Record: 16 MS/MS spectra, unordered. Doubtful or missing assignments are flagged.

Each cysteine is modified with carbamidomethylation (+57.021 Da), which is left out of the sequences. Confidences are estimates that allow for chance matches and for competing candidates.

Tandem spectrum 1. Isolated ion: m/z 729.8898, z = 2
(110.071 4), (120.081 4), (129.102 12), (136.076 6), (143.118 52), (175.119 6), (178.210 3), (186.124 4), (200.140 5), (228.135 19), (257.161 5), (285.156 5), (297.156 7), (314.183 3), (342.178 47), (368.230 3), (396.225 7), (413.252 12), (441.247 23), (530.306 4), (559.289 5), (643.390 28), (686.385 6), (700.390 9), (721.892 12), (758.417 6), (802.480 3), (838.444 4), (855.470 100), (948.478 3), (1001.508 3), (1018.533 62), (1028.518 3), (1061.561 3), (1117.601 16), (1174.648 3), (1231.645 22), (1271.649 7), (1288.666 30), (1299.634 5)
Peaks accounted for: no ion series assigned
Candidate peptides: no peptide assigned
Neutral mass: 1457.765 Da

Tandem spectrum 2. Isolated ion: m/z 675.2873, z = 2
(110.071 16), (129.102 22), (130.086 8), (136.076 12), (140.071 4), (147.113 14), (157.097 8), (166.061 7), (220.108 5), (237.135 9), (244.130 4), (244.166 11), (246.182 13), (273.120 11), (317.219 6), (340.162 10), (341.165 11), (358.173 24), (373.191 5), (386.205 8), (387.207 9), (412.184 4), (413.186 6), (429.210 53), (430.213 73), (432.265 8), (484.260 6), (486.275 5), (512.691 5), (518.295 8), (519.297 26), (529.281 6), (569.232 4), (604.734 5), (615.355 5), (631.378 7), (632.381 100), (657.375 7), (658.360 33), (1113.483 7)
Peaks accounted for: no ion series assigned
Candidate peptides: not identified
Neutral mass: 1348.560 Da

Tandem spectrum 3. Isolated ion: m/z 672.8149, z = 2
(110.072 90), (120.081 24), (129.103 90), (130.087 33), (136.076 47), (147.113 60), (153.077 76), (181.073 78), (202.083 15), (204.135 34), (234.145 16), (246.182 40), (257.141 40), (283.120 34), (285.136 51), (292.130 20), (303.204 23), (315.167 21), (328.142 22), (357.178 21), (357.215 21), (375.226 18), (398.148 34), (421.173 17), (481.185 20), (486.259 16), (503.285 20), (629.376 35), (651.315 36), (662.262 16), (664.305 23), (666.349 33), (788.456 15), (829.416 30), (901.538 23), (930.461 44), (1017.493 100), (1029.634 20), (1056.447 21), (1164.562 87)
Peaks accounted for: y1 = 147.11, y2 = 246.18, y3 = 375.23, y4 = 503.29, y5 = 666.35, y6 = 829.42, y7 = 930.46, y8 = 1017.49, y9 = 1164.56, y1-H2O = 129.10, y1-NH3 = 130.09, y3-H2O = 357.22, y4-NH3 = 486.26, int. YQ = 292.13, int. QEV = 357.18, int. YQE = 421.17, immonium H = 110.07, immonium F = 120.08, immonium Y = 136.08
Candidate peptides:
1) [Acetyl]-HFSTYYQEVK at M+1 [90%]
PTMs: acetylation on the N-terminus
Bond coverage: 9 of 9
Neutral mass: 1343.615 Da (M+1 peak)
Stretches of unproven order: none

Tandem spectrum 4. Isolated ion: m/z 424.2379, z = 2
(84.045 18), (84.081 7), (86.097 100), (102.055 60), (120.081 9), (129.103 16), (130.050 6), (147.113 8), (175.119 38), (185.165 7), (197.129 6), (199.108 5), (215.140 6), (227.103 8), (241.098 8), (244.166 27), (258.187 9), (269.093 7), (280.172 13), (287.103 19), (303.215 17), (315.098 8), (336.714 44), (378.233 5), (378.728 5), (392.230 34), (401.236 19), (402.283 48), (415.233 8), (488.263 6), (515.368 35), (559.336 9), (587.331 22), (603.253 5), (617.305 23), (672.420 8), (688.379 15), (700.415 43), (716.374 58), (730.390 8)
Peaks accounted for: no ion series assigned
Candidate peptides: unknown
Neutral mass: 846.461 Da

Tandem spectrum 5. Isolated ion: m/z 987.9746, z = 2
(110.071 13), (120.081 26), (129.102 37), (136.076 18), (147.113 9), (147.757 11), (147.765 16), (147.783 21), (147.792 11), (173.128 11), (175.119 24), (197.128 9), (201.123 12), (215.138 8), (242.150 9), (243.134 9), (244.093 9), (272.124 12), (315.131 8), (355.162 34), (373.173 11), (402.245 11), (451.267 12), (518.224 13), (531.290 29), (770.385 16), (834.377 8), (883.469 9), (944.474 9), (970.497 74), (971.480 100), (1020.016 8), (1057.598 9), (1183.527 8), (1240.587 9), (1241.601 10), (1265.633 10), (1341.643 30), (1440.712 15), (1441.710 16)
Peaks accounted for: no ion series assigned
Candidate peptides: no reliable match
Neutral mass: 1973.935 Da

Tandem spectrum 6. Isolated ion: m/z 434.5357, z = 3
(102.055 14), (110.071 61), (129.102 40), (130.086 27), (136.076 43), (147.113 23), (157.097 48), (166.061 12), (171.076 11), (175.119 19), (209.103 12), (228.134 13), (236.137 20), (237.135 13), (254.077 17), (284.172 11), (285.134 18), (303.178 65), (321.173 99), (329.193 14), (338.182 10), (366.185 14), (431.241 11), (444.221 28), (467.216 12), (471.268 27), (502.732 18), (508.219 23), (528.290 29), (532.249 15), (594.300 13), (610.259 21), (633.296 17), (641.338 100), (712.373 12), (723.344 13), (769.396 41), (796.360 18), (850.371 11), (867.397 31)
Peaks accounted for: no ion series assigned
Candidate peptides: not identified
Neutral mass: 1300.585 Da

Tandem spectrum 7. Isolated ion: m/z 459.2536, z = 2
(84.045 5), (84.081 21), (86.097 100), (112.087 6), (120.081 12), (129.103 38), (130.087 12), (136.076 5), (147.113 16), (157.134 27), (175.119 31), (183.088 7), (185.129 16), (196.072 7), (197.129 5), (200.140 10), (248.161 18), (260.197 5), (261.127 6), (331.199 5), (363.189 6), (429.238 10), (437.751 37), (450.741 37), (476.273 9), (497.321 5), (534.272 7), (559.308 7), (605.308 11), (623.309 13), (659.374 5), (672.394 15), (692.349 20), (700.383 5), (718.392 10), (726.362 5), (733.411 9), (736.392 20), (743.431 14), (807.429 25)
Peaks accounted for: y1 = 175.12, y4 = 534.27, y5 = 605.31, y6 = 718.39, y6-H2O = 700.38, b6-NH3^2+ = 363.19, immonium L/I = 86.10, immonium R-NH3 = 112.09
Candidate peptides:
1) [Acetyl]-RIALMDR at M+1 [90%]
PTMs: acetylation on the N-terminus
Bond coverage: 4 of 6
Neutral mass: 916.493 Da (M+1 peak)
Stretches of unproven order: L4-D6

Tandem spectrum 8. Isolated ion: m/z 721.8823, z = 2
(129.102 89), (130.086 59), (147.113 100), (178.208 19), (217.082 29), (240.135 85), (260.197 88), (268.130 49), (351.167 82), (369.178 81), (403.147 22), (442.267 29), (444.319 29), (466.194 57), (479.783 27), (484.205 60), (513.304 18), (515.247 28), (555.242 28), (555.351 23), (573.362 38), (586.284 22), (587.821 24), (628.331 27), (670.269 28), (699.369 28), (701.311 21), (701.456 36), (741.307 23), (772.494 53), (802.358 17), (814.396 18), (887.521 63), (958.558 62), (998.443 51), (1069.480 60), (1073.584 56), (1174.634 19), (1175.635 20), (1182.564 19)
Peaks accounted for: y1 = 147.11, y2 = 260.20, y4 = 444.32, y5 = 573.36, y6 = 701.46, y7 = 772.49, y8 = 887.52, y9 = 958.56, y9^2+ = 479.78, y10 = 1073.58, y11 = 1174.63, y11^2+ = 587.82, b3 = 268.13, b4 = 369.18, b5 = 484.21, b6 = 555.24, b7 = 670.27, b8 = 741.31, b10 = 998.44, b11 = 1069.48, b12 = 1182.56, y1-H2O = 129.10, y1-NH3 = 130.09, y5-H2O = 555.35, b4-H2O = 351.17, b5-H2O = 466.19, a3 = 240.14, int. TD = 217.08, int. TDAD = 403.15, int. KEAI = 442.27, y11 13C = 1175.64
Candidate peptides:
1) [Glu->pyro-Glu]-EGVTDADAKEAILK at M+1 [99%]
PTMs: cyclisation to pyroglutamate on the N-terminus
Bond coverage: 11 of 13
Neutral mass: 1441.750 Da (M+1 peak)
Stretches of unproven order: E1-V3

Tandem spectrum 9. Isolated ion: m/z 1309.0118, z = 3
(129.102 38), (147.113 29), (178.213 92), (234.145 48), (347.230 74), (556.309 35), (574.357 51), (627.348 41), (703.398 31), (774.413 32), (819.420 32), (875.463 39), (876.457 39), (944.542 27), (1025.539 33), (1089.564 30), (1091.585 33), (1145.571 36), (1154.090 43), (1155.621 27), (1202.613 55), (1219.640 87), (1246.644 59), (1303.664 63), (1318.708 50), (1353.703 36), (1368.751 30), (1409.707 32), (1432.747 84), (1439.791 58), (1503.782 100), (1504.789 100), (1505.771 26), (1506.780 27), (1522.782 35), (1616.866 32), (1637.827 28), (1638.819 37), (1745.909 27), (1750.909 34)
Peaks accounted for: y1 = 147.11, y2 = 234.15, y3 = 347.23, y5 = 574.36, y6 = 703.40, y8 = 944.54, y9 = 1091.59, y10 = 1219.64, y11 = 1318.71, y12 = 1432.75, y13 = 1503.78, y14 = 1616.87, y15 = 1745.91, b5 = 556.31, b6 = 627.35, b7 = 774.41, b8 = 875.46, b11 = 1246.64, b12 = 1409.71, b13 = 1522.78, b14 = 1637.83, b14^2+ = 819.42, b15 = 1750.91, b19^2+ = 1089.56, b20^2+ = 1154.09, y1-H2O = 129.10, y10-NH3 = 1202.61, y12-CH4SO = 1368.75, y13-CH4SO = 1439.79, b13-H2O = 1504.79, b13-NH3 = 1505.77, b20-NH3^2+ = 1145.57, b8 13C = 876.46, b13-NH3 13C = 1506.78, b14 13C = 1638.82
Candidate peptides:
1) ALNKEAFTKENYLDLQGLEEIANVQM[Oxidation]QLENIISK at M+2 [98%]
PTMs: oxidation on M26
Bond coverage: 22 of 33
Neutral mass: 3924.014 Da (M+2 peak)
Stretches of unproven order: A1-E5, K9-N11, Q16-E19, Q27-L28, N30-I31

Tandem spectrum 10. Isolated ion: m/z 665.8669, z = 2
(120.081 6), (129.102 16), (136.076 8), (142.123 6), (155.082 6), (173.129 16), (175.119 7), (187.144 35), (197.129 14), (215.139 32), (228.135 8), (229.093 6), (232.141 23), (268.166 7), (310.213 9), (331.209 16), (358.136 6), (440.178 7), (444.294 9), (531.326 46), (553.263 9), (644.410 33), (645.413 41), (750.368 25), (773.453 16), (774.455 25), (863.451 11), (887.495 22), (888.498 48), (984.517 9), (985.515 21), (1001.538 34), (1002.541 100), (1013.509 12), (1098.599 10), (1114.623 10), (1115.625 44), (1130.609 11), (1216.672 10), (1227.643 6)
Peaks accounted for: no ion series assigned
Candidate peptides: no peptide assigned
Neutral mass: 1329.719 Da

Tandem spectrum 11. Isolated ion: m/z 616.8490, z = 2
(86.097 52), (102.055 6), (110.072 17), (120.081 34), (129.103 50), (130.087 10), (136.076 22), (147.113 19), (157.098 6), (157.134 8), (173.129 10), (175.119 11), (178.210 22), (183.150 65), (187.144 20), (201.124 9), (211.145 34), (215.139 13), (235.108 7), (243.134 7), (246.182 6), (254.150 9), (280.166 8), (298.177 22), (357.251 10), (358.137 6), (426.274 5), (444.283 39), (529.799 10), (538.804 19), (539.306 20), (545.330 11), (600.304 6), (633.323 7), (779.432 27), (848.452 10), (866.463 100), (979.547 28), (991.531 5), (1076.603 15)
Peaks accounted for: y1 = 147.11, y2 = 246.18, y4 = 444.28, y5 = 545.33, y7 = 779.43, y8 = 866.46, y9 = 979.55, y10 = 1076.60, y10^2+ = 538.80, y1-H2O = 129.10, y1-NH3 = 130.09, y4-H2O = 426.27, y8-H2O = 848.45, y10-H2O^2+ = 529.80, int. LS-CO = 173.13, int. PL-CO = 183.15, int. LS = 201.12, int. PL = 211.15, int. YA = 235.11, int. PLS-H2O = 280.17, int. PLS = 298.18, int. PLSYAT = 633.32, immonium L/I = 86.10, immonium Y = 136.08, y10^2+ 13C = 539.31
Candidate peptides:
1) [Acetyl]-IPLSYATPTVK at M+1 [99%]
PTMs: acetylation on the N-terminus
Bond coverage: 8 of 10
Neutral mass: 1231.683 Da (M+1 peak)
Stretches of unproven order: Y5-A6, P8-T9

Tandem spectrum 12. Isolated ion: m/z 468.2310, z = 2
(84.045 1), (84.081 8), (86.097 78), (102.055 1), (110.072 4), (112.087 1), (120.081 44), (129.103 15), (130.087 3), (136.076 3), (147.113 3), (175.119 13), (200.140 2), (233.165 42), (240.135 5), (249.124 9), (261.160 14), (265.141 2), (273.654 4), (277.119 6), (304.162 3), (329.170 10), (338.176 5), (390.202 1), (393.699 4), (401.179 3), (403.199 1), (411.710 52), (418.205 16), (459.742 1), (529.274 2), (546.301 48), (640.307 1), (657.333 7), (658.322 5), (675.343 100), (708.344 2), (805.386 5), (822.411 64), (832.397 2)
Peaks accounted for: y1 = 175.12, y3 = 418.21, y4 = 546.30, y4^2+ = 273.65, y5 = 675.34, y5^2+ = 338.18, y6 = 822.41, y6^2+ = 411.71, y3-NH3 = 401.18, y4-NH3 = 529.27, y4-NH3^2+ = 265.14, y5-H2O = 657.33, y5-NH3 = 658.32, y5-H2O^2+ = 329.17, y6-NH3 = 805.39, y6-NH3^2+ = 403.20, int. FQ[Deamidated]-CO = 249.12, int. FQ[Deamidated] = 277.12, immonium E-H2O = 84.05, immonium K-NH3 = 84.08, immonium E = 102.06, immonium R-NH3 = 112.09, immonium F = 120.08
Candidate peptides:
1) [Acetyl]-AFQ[Deamidated]KENR [98%]
PTMs: acetylation on the N-terminus and deamidation on Q3
Bond coverage: 5 of 6
Neutral mass: 934.447 Da
Stretches of unproven order: E5-N6

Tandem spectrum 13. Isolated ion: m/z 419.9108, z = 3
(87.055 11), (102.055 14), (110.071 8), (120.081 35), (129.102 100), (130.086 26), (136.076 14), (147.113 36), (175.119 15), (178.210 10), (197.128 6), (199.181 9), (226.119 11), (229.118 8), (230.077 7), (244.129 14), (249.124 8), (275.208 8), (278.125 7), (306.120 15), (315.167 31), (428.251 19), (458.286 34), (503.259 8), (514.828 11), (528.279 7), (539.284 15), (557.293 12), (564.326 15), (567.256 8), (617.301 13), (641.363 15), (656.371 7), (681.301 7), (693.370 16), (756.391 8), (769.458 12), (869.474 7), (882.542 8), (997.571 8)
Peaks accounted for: no ion series assigned
Candidate peptides: no reliable match
Neutral mass: 1256.711 Da

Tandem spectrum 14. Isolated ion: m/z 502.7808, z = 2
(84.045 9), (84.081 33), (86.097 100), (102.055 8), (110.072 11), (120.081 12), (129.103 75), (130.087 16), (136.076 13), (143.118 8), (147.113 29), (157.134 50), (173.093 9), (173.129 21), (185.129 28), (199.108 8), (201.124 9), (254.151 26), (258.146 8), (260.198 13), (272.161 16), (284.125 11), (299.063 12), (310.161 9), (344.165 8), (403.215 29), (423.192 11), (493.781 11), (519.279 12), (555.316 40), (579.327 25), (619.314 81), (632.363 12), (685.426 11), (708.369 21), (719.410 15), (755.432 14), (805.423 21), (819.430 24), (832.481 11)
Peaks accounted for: y1 = 147.11, y3 = 423.19, y5 = 619.31, y5^2+ = 310.16, y7 = 819.43, b2 = 185.13, b3 = 272.16, y1-H2O = 129.10, y1-NH3 = 130.09, y2-H2O = 258.15, y5-CH4SO = 555.32, y7-CH4SO = 755.43, b3-H2O = 254.15, a2 = 157.13, int. LS-CO = 173.13, int. LS = 201.12, int. PVM[Oxidation] = 344.17, immonium E-H2O = 84.05, immonium K-NH3 = 84.08, immonium L/I = 86.10, immonium E = 102.06
Candidate peptides:
1) ALSIPVM[Oxidation]EK at M+1 [99%]
PTMs: oxidation on M7
Bond coverage: 5 of 8
Neutral mass: 1003.547 Da (M+1 peak)
Stretches of unproven order: A1-L2, P5-V6, M7-E8

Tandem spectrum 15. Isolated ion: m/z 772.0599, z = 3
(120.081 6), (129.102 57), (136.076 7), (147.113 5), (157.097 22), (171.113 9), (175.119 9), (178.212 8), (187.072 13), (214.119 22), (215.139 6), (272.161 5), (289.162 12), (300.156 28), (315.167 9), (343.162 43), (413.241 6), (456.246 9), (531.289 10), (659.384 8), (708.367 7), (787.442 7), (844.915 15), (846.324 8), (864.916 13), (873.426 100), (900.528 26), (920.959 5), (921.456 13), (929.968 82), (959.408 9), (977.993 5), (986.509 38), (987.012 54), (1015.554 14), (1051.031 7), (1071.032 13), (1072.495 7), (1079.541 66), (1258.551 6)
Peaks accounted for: y1 = 175.12, y2 = 289.16, y4 = 531.29, y5 = 659.38, y6 = 787.44, y7 = 900.53, y8 = 1015.55, y11^2+ = 708.37, y14^2+ = 844.92, y15^2+ = 873.43, y16^2+ = 929.97, y17^2+ = 986.51, y18^2+ = 1051.03, y19^2+ = 1079.54, y15-NH3^2+ = 864.92, y16-H2O^2+ = 920.96, y16-NH3^2+ = 921.46, y17-NH3^2+ = 977.99, y19-NH3^2+ = 1071.03, int. IG = 171.11, int. GE = 187.07, int. GEI = 300.16, int. IGGS = 315.17, int. GEII = 413.24, y17^2+ 13C = 987.01
Candidate peptides:
1) [Acetyl]-IGEIIGGSEREDDLQKLENR at M+1 [99%]
PTMs: acetylation on the N-terminus
Bond coverage: 14 of 19
Neutral mass: 2313.158 Da (M+1 peak)
Stretches of unproven order: G7-E9, R10-D12, L17-E18

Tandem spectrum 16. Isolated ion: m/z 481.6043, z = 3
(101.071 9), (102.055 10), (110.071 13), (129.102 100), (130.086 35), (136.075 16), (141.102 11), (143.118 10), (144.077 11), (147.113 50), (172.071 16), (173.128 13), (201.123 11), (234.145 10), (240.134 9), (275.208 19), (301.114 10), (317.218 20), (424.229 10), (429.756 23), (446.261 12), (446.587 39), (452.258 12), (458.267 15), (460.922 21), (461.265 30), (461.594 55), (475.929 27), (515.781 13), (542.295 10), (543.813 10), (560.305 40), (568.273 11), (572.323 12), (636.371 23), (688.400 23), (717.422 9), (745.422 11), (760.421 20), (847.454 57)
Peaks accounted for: no ion series assigned
Candidate peptides: unidentified
Neutral mass: 1441.791 Da

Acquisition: The specimen is from Borreliella burgdorferi.